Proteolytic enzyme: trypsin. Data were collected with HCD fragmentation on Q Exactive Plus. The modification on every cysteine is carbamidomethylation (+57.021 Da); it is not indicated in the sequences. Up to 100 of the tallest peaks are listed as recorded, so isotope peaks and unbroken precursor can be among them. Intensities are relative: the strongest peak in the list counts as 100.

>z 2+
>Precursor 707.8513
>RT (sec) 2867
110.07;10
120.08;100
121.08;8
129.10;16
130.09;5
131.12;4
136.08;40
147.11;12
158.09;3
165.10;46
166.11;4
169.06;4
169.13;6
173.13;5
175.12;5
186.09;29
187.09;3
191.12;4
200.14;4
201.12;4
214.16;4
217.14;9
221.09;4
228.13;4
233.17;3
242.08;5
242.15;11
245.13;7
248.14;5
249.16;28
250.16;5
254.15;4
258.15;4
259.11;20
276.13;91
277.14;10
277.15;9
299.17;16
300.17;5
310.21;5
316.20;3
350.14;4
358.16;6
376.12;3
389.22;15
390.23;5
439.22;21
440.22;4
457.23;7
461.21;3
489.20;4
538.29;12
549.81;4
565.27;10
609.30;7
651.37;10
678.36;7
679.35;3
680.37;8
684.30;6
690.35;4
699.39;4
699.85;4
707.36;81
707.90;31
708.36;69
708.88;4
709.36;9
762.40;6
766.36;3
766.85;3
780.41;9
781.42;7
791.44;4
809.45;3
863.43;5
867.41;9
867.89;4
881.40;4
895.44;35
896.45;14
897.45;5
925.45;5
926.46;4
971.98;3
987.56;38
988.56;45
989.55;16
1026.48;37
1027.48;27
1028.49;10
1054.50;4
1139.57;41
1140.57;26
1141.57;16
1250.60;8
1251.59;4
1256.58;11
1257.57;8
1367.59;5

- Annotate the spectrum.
  y1 +K = 147.11, y3 +YE = 439.22, y4 +V = 538.29, y5 +I = 651.37, y6 +E = 780.41, y7 +N[Deamidated] = 895.44, y8 +M = 1026.48, y9 +I = 1139.57, b2 +FQ = 276.13, b3 +I = 389.22, y1-H2O = 129.10, y1-NH3 = 130.09, y2-H2O = 258.15, y6-H2O = 762.40, y10-NH3 = 1250.60, b2-NH3 = 259.11, a2 = 248.14, int. QI-CO = 214.16, int. IM-CO = 217.14, int. QI = 242.15, int. IM = 245.13, int. N[Deamidated]EI = 358.16, int. MN[Deamidated]E = 376.12, int. N[Deamidated]EIV = 457.23, int. IMN[Deamidated]E = 489.20, imm. F = 120.08, imm. Y = 136.08, imm. F M+1 = 121.08, b2 M+1 = 277.14, y3 M+1 = 440.22, y6 M+1 = 781.42, y7 M+1 = 896.45, y7 M+2 = 897.45, y8 M+1 = 1027.48, y8 M+2 = 1028.49, y9 M+1 = 1140.57, y9 M+2 = 1141.57

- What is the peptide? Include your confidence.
  FQIMN[Deamidated]EIVYEK, 0.99